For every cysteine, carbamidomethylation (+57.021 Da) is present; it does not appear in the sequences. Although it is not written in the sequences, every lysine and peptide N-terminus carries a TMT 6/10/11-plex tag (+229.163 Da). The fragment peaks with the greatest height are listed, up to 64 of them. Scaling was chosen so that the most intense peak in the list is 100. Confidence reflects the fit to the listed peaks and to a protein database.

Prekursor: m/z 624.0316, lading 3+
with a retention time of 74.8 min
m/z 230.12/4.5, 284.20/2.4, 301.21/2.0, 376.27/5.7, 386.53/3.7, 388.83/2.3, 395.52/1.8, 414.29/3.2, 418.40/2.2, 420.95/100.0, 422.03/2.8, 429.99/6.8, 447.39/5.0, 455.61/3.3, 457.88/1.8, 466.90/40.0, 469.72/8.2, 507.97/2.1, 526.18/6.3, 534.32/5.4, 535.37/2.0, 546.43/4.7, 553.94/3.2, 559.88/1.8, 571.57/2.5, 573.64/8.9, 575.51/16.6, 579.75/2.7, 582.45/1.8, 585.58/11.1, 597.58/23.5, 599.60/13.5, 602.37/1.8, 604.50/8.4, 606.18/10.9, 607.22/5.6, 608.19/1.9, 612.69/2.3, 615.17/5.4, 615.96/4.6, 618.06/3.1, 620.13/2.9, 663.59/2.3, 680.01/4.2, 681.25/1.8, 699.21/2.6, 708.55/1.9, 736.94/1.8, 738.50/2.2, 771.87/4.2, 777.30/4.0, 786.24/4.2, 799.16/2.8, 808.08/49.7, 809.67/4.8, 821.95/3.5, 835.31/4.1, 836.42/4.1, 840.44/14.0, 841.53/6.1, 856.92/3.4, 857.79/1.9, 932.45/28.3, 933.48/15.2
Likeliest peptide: AIKS(+79.97)PPGFSAK
Est. probability: 0.99
Modified residues: phosphorylation on S4
Theoretical neutral mass: 1869.0734 Da
Precursor error: -0.2 ppm
Intensity explained: 49%
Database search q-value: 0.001
Protein: Protein Wiz (WIZ, O95785)
Species: Homo sapiens
Marked peaks:
* 376.27 = y1
* 447.39 = y2
* 534.32 = y3
* 738.50 = y5
* 418.40 = y6^2
* 932.45 = y7
* 466.90 = y7^2
* 414.29 = b2
* 680.01 = y9-H3PO4^2
* 840.44 = b4-H3PO4
* 420.95 = b4-H3PO4^2
* 546.43 = b7-H3PO4^2
* 620.13 = b8-H3PO4^2
* 663.59 = b9-H3PO4^2
* 699.21 = b10-H3PO4^2
* 469.72 = b4^2 or b5-H3PO4^2
* 535.37 = y3 isotope
* 841.53 = b4-H3PO4 isotope
* 933.48 = y7 isotope

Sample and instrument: The sample was sourced from Homo sapiens. Recorded for this sample: strain: HEK293T; material: cells; extract: phosphopeptide enrichment (Fe-NTA); fraction: 1. The proteins had been digested by trypsin. The instrument was Orbitrap Fusion Lumos, and the fragmentation method was CID. Fragment masses are of low resolution, good to about 0.5 m/z.